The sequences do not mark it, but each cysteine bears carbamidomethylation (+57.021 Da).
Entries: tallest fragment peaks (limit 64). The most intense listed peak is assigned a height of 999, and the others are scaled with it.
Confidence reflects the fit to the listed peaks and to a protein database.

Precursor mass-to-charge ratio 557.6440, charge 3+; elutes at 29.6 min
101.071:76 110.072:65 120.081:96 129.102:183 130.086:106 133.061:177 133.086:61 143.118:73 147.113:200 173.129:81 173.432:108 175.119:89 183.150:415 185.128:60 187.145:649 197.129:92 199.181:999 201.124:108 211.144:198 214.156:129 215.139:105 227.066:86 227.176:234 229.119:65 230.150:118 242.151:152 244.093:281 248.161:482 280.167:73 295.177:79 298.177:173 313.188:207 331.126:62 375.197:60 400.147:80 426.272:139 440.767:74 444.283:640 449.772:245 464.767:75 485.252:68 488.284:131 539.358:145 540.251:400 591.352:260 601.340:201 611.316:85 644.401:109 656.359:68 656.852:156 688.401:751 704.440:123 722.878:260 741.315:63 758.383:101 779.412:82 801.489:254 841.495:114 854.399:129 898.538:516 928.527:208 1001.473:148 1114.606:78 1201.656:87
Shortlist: {"LLDQSSVSHLFPVTK": "99%"}
Modifications: none | Theoretical neutral mass: 1669.9039 Da | Mass error: +3.7 ppm | Explained intensity: 50% | Cleavages seen: 10 of 14 | Neutral mass: 1669.910 Da
Assigned peaks: 101.071 imm. Q; 110.072 imm. H; 120.081 imm. F; 129.102 y1-H2O; 130.086 y1-NH3; 147.113 y1; 173.129 internal VT-CO; 197.129 internal PV; 199.181 a2; 201.124 internal VT; 227.176 b2; 229.119 internal LD; 230.150 y2-H2O; 244.093 internal DQ; 248.161 y2; 280.167 internal PVT-H2O; 298.177 internal PVT; 331.126 internal DQS; 426.272 y4-H2O; 444.283 y4; 464.767 y8(2+); 485.252 internal SHLF; 591.352 y5; 601.340 y11(2+); 656.359 y12-H2O(2+); 656.852 y12-NH3(2+); 704.440 y6; 722.878 y13(2+); 779.412 y14(2+); 841.495 y7; 928.527 y8; 1201.656 y11

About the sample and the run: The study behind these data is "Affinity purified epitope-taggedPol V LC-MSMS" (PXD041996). Sample species: Arabidopsis thaliana. Sample conditions: strain: T87 cell line; material: cultured cells; genotype: stably expressing 3xFLAG-10xHis-NRPE1 and GFP; extract: anti-FLAG affinity purified Pol V complex; medium: JPL3 medium. Cleavage enzyme: trypsin. Instrument and fragmentation method: Q Exactive, HCD.